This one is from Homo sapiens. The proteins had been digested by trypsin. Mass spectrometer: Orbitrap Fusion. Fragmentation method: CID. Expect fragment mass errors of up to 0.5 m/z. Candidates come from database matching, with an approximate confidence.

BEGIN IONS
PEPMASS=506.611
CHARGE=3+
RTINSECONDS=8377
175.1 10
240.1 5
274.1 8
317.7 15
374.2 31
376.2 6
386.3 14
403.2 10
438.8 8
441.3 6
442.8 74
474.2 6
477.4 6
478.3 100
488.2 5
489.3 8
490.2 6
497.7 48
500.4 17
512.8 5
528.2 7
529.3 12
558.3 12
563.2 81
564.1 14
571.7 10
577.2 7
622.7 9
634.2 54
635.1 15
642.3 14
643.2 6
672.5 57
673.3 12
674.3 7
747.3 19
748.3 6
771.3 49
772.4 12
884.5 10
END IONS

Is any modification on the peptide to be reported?
Yes. Reportable: a TMT 6/10/11-plex tag on the N-terminus and carbamidomethylation on C8.

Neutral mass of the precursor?
1516.811 Da, obtained as 3 × (m/z − 1.00728).

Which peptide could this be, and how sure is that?
(tmt)-LDALEIAC(cam)EVR
Certainty: 0.99

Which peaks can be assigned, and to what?
| m/z | ion |
|---|---|
| 175.1 | y1 |
| 274.1 | y2 |
| 317.7 | y5^2 |
| 374.2 | y6^2 |
| 386.3 | b5^2 |
| 403.2 | y3 |
| 438.8 | y7^2 |
| 442.8 | b6^2 |
| 478.3 | b7^2 |
| 529.3 | b3 |
| 558.3 | b8^2 |
| 563.2 | y4 |
| 564.1 | y4 iso1 |
| 622.7 | b9^2 |
| 634.2 | y5 |
| 635.1 | y5 iso1 |
| 642.3 | b4 |
| 643.2 | b4 iso1 |
| 672.5 | b10^2 |
| 747.3 | y6 |
| 748.3 | y6 iso1 |
| 771.3 | b5 |
| 772.4 | b5 iso1 |
| 884.5 | b6 |